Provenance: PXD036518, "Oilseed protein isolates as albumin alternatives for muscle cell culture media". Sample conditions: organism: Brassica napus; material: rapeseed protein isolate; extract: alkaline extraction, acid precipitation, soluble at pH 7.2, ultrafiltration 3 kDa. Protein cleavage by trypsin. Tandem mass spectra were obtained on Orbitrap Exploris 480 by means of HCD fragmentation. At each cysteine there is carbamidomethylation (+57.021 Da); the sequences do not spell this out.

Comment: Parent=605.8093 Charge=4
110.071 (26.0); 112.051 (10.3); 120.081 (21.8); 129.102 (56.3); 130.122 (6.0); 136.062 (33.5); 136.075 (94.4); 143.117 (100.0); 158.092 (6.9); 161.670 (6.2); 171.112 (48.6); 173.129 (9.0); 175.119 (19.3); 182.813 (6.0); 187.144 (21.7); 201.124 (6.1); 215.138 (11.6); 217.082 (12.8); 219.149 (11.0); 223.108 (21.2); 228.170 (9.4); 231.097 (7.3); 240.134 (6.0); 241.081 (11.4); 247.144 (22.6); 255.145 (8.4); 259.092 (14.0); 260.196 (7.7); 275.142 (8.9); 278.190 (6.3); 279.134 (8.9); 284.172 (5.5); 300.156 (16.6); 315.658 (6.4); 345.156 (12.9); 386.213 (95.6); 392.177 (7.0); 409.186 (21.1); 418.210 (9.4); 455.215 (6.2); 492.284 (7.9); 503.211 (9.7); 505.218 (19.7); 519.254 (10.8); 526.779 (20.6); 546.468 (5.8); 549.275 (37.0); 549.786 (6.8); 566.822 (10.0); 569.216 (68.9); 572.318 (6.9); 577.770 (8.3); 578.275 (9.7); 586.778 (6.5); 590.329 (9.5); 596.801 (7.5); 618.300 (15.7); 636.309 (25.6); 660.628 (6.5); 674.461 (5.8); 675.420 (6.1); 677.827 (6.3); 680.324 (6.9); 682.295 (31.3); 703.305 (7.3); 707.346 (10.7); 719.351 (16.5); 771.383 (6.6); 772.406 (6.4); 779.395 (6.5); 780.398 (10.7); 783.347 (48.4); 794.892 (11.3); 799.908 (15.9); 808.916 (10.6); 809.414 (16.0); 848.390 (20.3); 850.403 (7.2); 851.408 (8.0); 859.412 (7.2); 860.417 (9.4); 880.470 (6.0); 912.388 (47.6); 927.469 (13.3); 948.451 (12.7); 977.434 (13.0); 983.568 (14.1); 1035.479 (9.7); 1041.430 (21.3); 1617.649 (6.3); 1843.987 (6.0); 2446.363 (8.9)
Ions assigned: 110.071 H immonium; 120.081 F immonium; 136.075 Y immonium; 158.092 y1-NH3+; 175.119 y1+; 228.170 b2+; 255.145 y2-NH3+; 275.142 y5++; 386.213 y4+; 549.275 y5+; 572.318 b5-H2O+; 577.770 y12-H2O++; 578.275 y12-H2O++ isotope; 586.778 y12++; 590.329 b5+; 618.300 y6-H2O+; 636.309 y6+; 707.346 y7+; 780.398 b14++; 794.892 y16++; 799.908 b15-H2O++; 808.916 b15++; 809.414 b15++ isotope; 850.403 y17-H2O++; 859.412 y17++; 927.469 b18-H2O++; 948.451 y10+; 1035.479 y11+
Shortlist:
  VKFNTIETTLTHSSGPASYGGPR [0.99]
Modified residues: none | Calculated mass: 2419.2132 Da | Mass error: -2.1 ppm | Share of listed intensity explained: 35% | Cleavages seen: 14 of 22 | Precursor neutral mass: 2419.208 Da | Order not fixed by the main ion series: V1-K2, F3-T5, T8-T11, G20-P22